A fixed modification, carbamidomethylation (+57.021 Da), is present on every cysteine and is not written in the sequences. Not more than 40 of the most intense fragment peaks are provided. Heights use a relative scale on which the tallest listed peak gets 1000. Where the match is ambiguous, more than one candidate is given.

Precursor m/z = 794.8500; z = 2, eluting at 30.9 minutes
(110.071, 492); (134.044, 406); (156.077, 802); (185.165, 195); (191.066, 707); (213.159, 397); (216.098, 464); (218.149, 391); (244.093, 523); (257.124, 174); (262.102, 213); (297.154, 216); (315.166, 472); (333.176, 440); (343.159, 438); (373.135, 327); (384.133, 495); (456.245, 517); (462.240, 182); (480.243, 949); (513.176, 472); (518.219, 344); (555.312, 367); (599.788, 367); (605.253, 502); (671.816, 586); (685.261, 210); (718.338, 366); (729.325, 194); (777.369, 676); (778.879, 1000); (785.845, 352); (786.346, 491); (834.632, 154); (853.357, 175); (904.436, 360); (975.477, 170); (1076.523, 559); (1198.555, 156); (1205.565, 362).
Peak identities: 156.077 [y1 +H], 257.124 [y2 +T], 518.219 [y5 +SSS], 605.253 [y6 +S], 718.338 [y7 +L], 904.436 [y9 +SV], 975.477 [y10 +A], 1076.523 [y11 +T], 1205.565 [y12 +E], 671.816 [y13^2 +H], 729.325 [y14^2 +D], 384.133 [b3 +MDH], 513.176 [b4 +E], 685.261 [b6 +TA], 853.357 [b8-H2O], 785.845 [precursor-H2O^2], 185.165 [int. VL-CO], 213.159 [int. VL], 244.093 [int. SSS-H2O], 262.102 [int. SSS], 110.071 [immonium H], 786.346 [precursor-H2O^2 iso1]
Putative peptide: MDHETASVLSSSSTH
ID confidence: very strong, 99%
Mods: none
Chemical formula: C63H101N19O27S
Monoisotopic mass: 1587.6835 Da
Mass error: +1.2 ppm
Intensity explained: 51%
Backbone bonds with an ion: 11 of 14
Stretches of unproven order: S7-V8

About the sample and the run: In terms of species, the sample is from Homo sapiens. How were the ions fragmented? By HCD.